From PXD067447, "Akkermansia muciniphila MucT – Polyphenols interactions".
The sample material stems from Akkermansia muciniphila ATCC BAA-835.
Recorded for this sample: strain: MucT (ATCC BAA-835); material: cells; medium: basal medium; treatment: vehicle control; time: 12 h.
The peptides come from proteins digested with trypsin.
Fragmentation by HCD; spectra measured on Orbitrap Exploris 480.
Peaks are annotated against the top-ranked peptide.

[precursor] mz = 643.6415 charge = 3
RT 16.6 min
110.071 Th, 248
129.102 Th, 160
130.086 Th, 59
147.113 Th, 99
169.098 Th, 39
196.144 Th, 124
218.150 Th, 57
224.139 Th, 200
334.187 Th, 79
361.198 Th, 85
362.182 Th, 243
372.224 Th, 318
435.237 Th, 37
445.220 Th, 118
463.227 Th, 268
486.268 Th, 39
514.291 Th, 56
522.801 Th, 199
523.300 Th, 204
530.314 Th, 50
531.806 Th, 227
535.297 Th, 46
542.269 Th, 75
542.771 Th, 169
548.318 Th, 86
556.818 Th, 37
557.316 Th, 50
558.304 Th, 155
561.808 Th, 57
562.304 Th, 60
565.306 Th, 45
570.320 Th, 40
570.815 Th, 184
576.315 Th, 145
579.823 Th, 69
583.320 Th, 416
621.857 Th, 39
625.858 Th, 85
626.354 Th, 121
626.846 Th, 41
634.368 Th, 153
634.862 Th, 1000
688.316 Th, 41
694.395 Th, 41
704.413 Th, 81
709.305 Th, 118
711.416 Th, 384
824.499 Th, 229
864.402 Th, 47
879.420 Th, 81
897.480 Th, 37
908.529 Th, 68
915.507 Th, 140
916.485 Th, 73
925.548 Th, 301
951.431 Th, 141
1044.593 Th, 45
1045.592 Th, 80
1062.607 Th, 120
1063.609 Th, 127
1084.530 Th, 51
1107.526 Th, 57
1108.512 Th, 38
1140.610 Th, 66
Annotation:
ion	m/z
y1 +K	147.113
y2 +A	218.150
y8	864.402
y9 +S	951.431
y11 +GV	1107.526
b8	709.305
b10 +LG	879.420
y1-18	129.102
y1-17	130.086
Imm-H	110.071
Sequence: HGASCPVGLGVSCSADRNAK (fairly high)
Modifications: none
Chemical formula: C77H129N27O27S2
Calculated monoisotopic mass: 1927.8993 Da
Precursor error: +1.8 ppm
Intensity explained: 13%
Bond coverage: 7 of 19
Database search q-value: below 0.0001
Protein match: Fumarate hydratase class I (Amuc_2144, B2UPS4)
Position in protein: 306-325
Order not shown by the fragments: H1-G8, C13-N18